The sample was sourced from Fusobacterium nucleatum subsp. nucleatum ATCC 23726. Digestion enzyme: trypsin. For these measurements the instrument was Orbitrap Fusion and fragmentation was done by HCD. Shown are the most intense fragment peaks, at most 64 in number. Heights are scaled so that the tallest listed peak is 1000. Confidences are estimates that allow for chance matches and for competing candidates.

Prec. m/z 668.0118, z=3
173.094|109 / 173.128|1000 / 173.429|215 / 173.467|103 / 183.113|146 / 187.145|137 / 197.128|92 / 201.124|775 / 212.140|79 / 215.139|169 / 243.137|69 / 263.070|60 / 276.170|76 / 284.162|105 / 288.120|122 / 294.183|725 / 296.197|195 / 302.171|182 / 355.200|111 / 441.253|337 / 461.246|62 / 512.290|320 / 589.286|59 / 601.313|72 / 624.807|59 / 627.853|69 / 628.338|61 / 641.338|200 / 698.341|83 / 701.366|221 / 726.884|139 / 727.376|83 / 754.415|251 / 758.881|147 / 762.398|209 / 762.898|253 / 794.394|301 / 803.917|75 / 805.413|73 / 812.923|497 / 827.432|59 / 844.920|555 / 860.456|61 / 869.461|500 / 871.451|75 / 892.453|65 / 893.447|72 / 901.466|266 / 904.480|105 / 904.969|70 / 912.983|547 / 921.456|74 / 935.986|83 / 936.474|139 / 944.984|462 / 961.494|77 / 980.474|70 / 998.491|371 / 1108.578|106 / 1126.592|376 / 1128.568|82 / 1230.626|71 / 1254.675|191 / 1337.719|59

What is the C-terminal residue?
K, that is, lysine.

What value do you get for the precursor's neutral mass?
2001.014 Da, obtained as 3 × (m/z − 1.00728).

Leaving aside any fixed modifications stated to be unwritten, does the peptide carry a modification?
Yes. Modification entry: oxidation on M7.

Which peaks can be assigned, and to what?
294.183,y2 +FK
441.253,y3 +F
512.290,y4 +A
641.338,y5 +E
754.415,y6 +I
869.461,y7 +D
998.491,y8 +E
1126.592,y9 +K
1254.675,y10 +K
627.853,y10 2+
701.366,y11 2+ +M(+15.99)
758.881,y12 2+ +D
794.394,y13 2+ +A
844.920,y14 2+ +T
901.466,y15 2+ +L
944.984,y16 2+ +S
201.124,b2 +IS
601.313,b6
624.807,b11 2+
276.170,y2-H2O
980.474,y8-H2O
1108.578,y9-H2O
1337.719,y11-CH4SO
762.398,y13-CH4SO 2+
812.923,y14-CH4SO 2+
892.453,y15-H2O 2+
912.983,y16-CH4SO 2+
935.986,y16-H2O 2+
936.474,y16-NH3 2+
183.113,b2-H2O
296.197,b3-H2O
1230.626,b11-H2O
173.128,a2
173.094,int TA
187.145,int LT-CO
197.128,int LT-H2O
215.139,int LT
243.137,int IE
263.070,int DM(+15.99)
284.162,int SLT-H2O
288.120,int TAD
302.171,int SLT
461.246,int IEAF
762.898,y13-CH4SO 2+ M+1

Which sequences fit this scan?
ISLTADM(+15.99)KKEDIEAFFK
Certainty: very high, 99%
Close rivals: none in contention

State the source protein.
8-amino-7-oxononanoate synthase (bioF, D5RDM5), residues 349 to 365.

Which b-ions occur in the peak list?
b2, b6 and b11.